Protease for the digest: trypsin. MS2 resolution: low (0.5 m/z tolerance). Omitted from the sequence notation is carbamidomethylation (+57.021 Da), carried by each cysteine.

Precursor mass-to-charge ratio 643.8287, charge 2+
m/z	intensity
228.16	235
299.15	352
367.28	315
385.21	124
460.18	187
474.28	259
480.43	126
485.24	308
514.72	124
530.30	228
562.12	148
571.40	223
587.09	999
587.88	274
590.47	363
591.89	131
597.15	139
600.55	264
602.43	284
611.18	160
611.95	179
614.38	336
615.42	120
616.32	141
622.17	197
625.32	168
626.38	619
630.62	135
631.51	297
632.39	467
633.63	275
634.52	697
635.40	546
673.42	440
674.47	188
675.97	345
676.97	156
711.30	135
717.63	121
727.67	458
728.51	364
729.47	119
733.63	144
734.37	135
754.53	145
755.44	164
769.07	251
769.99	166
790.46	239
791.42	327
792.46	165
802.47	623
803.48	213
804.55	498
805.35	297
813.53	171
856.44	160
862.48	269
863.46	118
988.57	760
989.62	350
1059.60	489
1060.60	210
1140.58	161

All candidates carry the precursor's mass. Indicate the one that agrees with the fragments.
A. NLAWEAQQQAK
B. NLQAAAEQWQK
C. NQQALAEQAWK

Pick A, NLAWEAQQQAK.

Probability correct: 99%
Assignments:
587.09 y_10^2+
988.57 y_8
802.47 y_7
1059.60 y_9
673.42 y_6
299.15 b_3
989.62 y_8 iso1
614.38 b_5
485.24 b_4
602.43 y_5
474.28 y_4
228.16 b_2
530.30 y_9^2+
803.48 y_7 iso1
1060.60 y_9 iso1
674.47 y_6 iso1
813.53 b_7
1140.58 b_10
615.42 b_5 iso1